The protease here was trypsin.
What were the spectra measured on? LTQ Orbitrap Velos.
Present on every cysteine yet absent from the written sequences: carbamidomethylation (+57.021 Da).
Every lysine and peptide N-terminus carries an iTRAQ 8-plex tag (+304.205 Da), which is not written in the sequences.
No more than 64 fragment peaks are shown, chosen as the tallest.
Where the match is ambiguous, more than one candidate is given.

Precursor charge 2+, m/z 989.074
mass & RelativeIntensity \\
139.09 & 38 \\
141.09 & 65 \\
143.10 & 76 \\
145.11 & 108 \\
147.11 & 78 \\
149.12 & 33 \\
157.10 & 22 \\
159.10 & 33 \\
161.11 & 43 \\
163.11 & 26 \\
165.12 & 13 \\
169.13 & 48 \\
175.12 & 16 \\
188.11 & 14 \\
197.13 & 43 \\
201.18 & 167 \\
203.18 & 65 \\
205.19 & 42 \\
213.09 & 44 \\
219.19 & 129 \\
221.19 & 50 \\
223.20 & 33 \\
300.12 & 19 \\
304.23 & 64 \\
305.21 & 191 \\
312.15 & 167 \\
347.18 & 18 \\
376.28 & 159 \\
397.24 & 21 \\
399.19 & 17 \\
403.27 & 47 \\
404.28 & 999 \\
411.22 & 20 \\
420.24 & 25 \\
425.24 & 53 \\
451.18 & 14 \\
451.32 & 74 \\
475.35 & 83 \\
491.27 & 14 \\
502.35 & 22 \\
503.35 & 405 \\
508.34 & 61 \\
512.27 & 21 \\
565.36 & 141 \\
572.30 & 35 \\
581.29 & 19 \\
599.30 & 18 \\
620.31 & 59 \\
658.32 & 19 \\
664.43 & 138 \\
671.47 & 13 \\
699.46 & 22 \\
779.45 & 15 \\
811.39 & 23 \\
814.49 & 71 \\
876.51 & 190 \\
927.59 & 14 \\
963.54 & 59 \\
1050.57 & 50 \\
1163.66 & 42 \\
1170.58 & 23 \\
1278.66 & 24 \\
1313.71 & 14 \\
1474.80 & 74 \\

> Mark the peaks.
157.10: internal-VG, 169.13: internal-VP-CO, 197.13: internal-VP, 213.09: internal-PD, 300.12: internal-SPD, 305.21: tag ion, 312.15: internal-PVD, 376.28: a1+, 399.19: internal-SPDV, 404.28: b1+, 411.22: internal-VPVD, 451.32: y1+, 475.35: a2+, 503.35: b2+, 508.34: y2+, 512.27: internal-PVDLS, 565.36: y3+, 599.30: internal-PVDLSS, 664.43: y4+, 671.47: a4+, 699.46: b4+, 779.45: y5+, 814.49: b5+, 876.51: y6+, 927.59: b6+, 963.54: y7+, 1050.57: y8+, 1163.66: y9+, 1313.71: b10+, 1474.80: y12+

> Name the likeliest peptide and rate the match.
1. VVPVDLSSPDVGGK (prob. 99%)

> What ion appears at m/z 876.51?
The m/z 876.51 peak is y6+, meaning the last 6 residues (PDVGGK), charge 1+.

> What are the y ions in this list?
y1, y2, y3, y4, y5, y6, y7, y8, y9 and y12.

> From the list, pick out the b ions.
b1, b2, b4, b5, b6 and b10.

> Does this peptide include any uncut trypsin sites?
No.